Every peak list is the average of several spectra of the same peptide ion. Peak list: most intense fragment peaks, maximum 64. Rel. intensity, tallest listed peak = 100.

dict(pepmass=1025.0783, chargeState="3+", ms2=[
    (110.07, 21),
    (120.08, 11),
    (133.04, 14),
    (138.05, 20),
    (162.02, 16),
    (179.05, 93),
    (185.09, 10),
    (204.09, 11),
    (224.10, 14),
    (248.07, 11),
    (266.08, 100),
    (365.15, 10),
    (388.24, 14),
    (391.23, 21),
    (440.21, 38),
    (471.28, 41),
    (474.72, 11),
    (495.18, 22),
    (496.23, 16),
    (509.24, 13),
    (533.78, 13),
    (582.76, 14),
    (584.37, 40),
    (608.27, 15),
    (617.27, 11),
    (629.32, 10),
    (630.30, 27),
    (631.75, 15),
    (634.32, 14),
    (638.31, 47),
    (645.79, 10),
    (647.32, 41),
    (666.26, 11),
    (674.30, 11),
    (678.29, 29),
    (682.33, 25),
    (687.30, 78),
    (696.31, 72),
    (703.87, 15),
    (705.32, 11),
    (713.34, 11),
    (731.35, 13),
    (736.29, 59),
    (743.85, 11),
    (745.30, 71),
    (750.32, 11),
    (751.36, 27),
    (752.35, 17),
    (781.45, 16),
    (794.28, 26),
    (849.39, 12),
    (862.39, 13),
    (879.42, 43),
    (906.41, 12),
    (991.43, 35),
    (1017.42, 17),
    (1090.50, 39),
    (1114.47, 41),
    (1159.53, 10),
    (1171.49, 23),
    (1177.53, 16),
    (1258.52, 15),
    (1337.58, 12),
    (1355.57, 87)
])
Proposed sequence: (+144.10)-SRT(+79.97)LS(+79.97)QSS(+79.97)ESGTLPSGPPGHTMEVSC(+57.02)
Match probability: 40%
Could also be: (+144.10)-SRT(+79.97)LS(+79.97)QS(+79.97)SESGTLPSGPPGHTMEVSC(+57.02) - 25%; (+144.10)-S(+79.97)RTLS(+79.97)QSS(+79.97)ESGTLPSGPPGHTMEVSC(+57.02) - 15%; (+144.10)-S(+79.97)RTLS(+79.97)QS(+79.97)SESGTLPSGPPGHTMEVSC(+57.02) - 10%
Same sequence; the site is what is uncertain.
Protein match: Protein NDRG2 (Ndrg2, Q9QYG0)
Protein's organism: Mus musculus
Ions assigned for the leading candidate: immonium H 110.07, immonium C(cam) 133.04, y1 179.05, int. PS 185.09, y2-H2O 248.07, y2 266.08, y3 365.15, b2 388.24, b6-H3PO4^2+ 440.21, b3-H3PO4 471.28, b4-H3PO4 584.37, b9-H3PO4^2+ 631.75, y13^2+ 678.29, b4 682.33, b5-H3PO4 751.36, b12-H2O^2+ 794.28, b6-H3PO4 879.42, y9 1017.42, y10 1114.47, y11 1171.49, y12 1258.52, y13 1355.57

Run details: Sample species: Mus musculus. Fragmented using HCD.